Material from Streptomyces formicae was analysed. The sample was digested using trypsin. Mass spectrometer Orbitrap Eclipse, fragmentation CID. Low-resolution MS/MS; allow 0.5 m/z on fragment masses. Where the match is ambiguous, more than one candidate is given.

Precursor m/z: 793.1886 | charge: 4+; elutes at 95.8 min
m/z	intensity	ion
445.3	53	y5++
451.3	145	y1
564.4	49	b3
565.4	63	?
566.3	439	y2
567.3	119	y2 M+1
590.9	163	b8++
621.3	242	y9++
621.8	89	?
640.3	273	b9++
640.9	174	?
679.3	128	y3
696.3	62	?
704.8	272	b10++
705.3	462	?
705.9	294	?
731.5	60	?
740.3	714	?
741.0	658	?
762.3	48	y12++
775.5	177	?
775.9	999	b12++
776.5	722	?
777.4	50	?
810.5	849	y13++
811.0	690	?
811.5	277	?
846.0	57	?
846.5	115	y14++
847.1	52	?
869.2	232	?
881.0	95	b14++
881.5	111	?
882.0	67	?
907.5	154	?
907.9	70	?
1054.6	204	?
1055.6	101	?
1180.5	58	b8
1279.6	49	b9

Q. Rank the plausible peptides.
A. (tmtpro)-TTGC(cam)LDDLVEAAPIPAPPTGPLLDK(tmtpro)
ID confidence: 99%
Alternatives: none